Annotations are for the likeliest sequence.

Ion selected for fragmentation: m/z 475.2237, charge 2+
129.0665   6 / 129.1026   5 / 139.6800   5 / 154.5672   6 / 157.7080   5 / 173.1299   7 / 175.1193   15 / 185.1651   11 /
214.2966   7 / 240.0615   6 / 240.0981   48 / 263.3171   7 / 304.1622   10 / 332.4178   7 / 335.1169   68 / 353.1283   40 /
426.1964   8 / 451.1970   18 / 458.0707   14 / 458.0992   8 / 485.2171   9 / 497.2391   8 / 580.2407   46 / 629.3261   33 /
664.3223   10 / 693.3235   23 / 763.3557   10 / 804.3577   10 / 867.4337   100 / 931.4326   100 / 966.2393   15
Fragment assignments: y1 +R at 175.1193; y2 +E at 304.1622; y3 +M(ox) at 451.1970; y4 +E at 580.2407; y5 +L at 693.3235; y5-CH4SO at 629.3261; y6-NH3 at 804.3577; b2-NH3 at 240.0981
Ranking:
1. QQLEM(ox)ER, very high
Modifications: oxidation on M5
Elemental formula: C37H64N12O15S
Mass error: -0.7 ppm
Bonds covered: 5 of 6
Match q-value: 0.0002
Precursor neutral mass: 948.433 Da

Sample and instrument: Taxonomy: Arabidopsis thaliana. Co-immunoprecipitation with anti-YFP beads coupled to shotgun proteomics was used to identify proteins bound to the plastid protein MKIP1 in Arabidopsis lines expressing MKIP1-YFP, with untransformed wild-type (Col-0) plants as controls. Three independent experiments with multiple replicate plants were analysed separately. Protein digestion was performed with trypsin. The instrument used was Q Exactive. The peak lists were processed by MaxQuant, which moves fragments of known charge to their 1+ m/z.